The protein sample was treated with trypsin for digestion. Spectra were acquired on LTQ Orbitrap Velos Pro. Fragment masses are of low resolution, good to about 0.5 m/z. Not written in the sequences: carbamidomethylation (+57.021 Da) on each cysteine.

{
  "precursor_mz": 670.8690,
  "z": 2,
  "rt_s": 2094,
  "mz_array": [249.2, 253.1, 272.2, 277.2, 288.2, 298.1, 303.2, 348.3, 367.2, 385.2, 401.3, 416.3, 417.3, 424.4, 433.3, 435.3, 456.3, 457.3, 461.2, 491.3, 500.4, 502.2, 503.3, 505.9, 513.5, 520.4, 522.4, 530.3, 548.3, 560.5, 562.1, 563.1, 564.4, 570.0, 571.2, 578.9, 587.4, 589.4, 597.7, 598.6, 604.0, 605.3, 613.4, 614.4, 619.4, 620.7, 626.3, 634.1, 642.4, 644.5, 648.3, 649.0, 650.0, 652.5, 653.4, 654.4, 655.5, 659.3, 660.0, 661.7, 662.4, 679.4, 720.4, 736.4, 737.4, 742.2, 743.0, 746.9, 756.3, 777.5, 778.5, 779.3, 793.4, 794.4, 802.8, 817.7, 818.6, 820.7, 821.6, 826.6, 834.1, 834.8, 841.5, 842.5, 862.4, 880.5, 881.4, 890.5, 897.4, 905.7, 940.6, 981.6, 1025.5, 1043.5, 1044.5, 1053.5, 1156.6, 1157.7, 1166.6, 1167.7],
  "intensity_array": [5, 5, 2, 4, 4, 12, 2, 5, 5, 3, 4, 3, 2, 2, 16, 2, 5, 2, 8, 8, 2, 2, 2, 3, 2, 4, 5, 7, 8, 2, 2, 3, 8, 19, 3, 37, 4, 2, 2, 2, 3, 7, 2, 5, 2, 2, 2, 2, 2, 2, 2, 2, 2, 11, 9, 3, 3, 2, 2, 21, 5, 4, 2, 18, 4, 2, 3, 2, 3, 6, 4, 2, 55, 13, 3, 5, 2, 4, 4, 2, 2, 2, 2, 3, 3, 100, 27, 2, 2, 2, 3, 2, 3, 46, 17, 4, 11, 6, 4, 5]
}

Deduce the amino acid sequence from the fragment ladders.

Taking the precursor at m/z 670.8690 with its charge of 2+, we get a neutral mass of 1339.723 Da.

y series, reading in from the C-terminus, initial value water plus a proton (19.018):
y2 288.2: +269.2 = possibly L/I + R (order not shown)
y3 401.3: +113.1 = L/I
y4 564.4: +163.1 = Y
y5 679.4: +115.0 = D
y6 736.4: +57.0 = G
y7 793.4: +57.0 = G
y8 880.5: +87.1 = S
y9 1043.5: +163.0 = Y
y10 1156.6: +113.1 = L/I
End of the y ladder to MH+: 184.1 = possibly A + L/I, or P + S (order not shown)

b-ion ladder, read starting at the N-terminus, from a single proton (1.007):
b(n) 298.1: +297.1 = possibly C(+57.02) + H (order not shown)
b(n) 461.2: +163.1 = Y
b(n) 548.3: +87.1 = S
b(n) 605.3: +57.0 = G
b(n) 940.6: +335.3 = unidentified residues
b(n) 1053.5: +112.9 = L/I
b(n) 1166.6: +113.1 = L/I
Last b ion to whole peptide (MH+, less water): 156.1 = R

Together the steps give (184.1 Da)LYSGGDYLLR, with each open stretch written as its mass. L is written for L/I.

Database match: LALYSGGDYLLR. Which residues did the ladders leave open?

- LA: calculated 184.121, observed 184.1
Total: 1339.714 Da calculated, 1339.723 Da from the precursor.

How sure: very high
Explained peaks:
- y2, 288.2
- b3, 298.1
- y3, 401.3
- a4, 433.3
- b4, 461.2
- a5, 520.4
- b5-H2O, 530.3
- b5, 548.3
- y4, 564.4
- y10-H2O^2, 570.0
- y10^2, 578.9
- b6-H2O, 587.4
- b6, 605.3
- prec-H2O^2, 661.7
- y5, 679.4
- y6, 736.4
- y6+i, 737.4
- y7, 793.4
- y7+i, 794.4
- y8-H2O, 862.4
- y8, 880.5
- y8+i, 881.4
- b9, 940.6
- y9, 1043.5
- y9+i, 1044.5
- b10, 1053.5
- y10, 1156.6
- y10+i, 1157.7
- b11, 1166.6